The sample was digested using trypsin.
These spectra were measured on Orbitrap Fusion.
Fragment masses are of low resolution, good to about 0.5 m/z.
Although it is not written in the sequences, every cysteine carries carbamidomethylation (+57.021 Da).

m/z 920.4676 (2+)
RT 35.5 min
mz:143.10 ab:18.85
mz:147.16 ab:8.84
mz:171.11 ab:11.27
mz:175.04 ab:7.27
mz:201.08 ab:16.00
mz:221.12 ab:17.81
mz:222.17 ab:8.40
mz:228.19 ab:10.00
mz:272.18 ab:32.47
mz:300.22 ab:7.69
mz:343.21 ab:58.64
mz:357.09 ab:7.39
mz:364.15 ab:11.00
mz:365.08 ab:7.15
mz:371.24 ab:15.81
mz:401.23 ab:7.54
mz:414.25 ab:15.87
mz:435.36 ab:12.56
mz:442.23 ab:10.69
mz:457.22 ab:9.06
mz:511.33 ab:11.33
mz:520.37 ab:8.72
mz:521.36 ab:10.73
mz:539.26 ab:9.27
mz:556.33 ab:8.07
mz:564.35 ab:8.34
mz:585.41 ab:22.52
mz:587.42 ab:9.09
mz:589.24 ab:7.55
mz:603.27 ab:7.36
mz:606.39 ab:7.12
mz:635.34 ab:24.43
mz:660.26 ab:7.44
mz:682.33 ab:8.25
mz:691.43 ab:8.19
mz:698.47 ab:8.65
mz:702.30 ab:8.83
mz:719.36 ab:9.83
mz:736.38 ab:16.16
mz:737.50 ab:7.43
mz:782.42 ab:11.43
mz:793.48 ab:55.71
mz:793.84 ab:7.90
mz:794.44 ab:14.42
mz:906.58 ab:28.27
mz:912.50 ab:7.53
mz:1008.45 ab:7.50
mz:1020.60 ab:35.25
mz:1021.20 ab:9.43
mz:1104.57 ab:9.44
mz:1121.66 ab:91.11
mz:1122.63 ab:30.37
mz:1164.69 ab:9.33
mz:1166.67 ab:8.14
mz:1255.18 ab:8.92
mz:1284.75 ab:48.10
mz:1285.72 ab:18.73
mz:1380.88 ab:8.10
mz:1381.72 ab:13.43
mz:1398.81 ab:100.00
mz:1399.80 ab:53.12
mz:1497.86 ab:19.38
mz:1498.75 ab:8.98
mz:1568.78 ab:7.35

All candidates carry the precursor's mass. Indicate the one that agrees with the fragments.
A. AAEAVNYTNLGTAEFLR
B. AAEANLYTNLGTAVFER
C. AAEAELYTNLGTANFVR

Choice A, AAEAVNYTNLGTAEFLR.

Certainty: 99%
Peak labels:
ion	m/z
y1	175.04
y3	435.36
y4	564.35
y5	635.34
y6	736.38
y7	793.48
y8	906.58
y9	1020.60
y10	1121.66
y11	1284.75
y12	1398.81
y13	1497.86
y14	1568.78
b2	143.10
b3	272.18
b4	343.21
b5	442.23
b6	556.33
b7	719.36
b11	1104.57
y12-17	1381.72
b6-17	539.26
b7-17	702.30
a5	414.25
a7	691.43
y6+i	737.50
y10+i	1122.63
y11+i	1285.72
y12+i	1399.80
y13+i	1498.75